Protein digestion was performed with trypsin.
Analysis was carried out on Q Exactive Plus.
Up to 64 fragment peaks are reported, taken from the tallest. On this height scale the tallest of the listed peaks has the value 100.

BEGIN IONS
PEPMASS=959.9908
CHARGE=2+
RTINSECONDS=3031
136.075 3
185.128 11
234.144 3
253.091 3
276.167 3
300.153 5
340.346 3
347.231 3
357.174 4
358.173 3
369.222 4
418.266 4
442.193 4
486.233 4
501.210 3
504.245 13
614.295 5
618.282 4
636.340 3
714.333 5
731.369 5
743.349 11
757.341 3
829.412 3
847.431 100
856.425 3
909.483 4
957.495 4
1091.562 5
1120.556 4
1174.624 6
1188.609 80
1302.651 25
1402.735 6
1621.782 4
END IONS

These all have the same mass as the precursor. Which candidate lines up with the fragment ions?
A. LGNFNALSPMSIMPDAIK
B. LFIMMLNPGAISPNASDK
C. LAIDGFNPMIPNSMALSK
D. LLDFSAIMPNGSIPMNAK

The answer is LAIDGFNPMIPNSMALSK, option C. Matched b and y ions by option: 0 for A, 0 for B, 11 for C and 0 for D.

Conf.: high, 99%
Peaks accounted for:
- b2, 185.128
- y2, 234.144
- AID internal, 300.153
- y3, 347.231
- AIDG internal, 357.174
- y4, 418.266
- PNSMA internal, 501.210
- PNSMAL internal, 614.295
- y6, 636.340
- b7, 731.369
- y8, 847.431
- y10, 1091.562
- y11, 1188.609
- y12, 1302.651
- y15, 1621.782